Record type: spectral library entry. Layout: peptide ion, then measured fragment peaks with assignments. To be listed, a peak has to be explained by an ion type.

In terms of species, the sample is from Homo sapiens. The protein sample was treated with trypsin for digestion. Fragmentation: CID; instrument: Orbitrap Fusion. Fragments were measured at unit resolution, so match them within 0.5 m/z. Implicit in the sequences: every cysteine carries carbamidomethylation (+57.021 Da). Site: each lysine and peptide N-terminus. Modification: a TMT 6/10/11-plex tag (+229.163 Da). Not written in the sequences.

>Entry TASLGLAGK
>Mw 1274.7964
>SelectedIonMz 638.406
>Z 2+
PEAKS
674.5 ... 100 "y5"
376.3 ... 62 "y1"
489.4 ... 53 "b3"
504.4 ... 51 "y3"
433.3 ... 50 "y2"
675.4 ... 49 "y5 isotope"
602.3 ... 44 "b4"
331.2 ... 31 "b1"
402.3 ... 24 "b2"
377.3 ... 17 "y1 isotope"
Assignment confidence: high

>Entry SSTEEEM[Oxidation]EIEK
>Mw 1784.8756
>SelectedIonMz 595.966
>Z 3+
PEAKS
641.5 ... 100 "y8^2 or b9^2"
505.4 ... 87 "y2"
584.8 ... 79 "b8^2"
376.3 ... 29 "y1"
705.9 ... 26 "b10^2"
520.4 ... 18 "b7^2"
618.4 ... 16 "y3"
892.4 ... 15 "b6"
506.5 ... 13 "y2 isotope"
763.2 ... 8 "b5"
447.9 ... 6 "y5^2"
634.3 ... 6 "b4"
377.3 ... 4 "y1 isotope"
619.5 ... 2 "y3 isotope"
764.2 ... 2 "b5 isotope"
Assignment confidence: high

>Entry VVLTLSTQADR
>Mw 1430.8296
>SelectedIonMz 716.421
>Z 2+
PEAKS
707.7 ... 100 "precursor-18^2"
1103.3 ... 41 "y10"
1004.5 ... 32 "y9"
891.3 ... 26 "y8"
677.1 ... 24 "y6"
1257.4 ... 23 "b10"
329.3 ... 20 "b1"
642.4 ... 19 "b4"
428.3 ... 17 "b2"
755.3 ... 16 "b5"
541.3 ... 13 "b3"
790.2 ... 12 "y7"
301.3 ... 11 "a1"
1104.3 ... 11 "y10 isotope"
842.5 ... 8 "b6"
Assignment confidence: high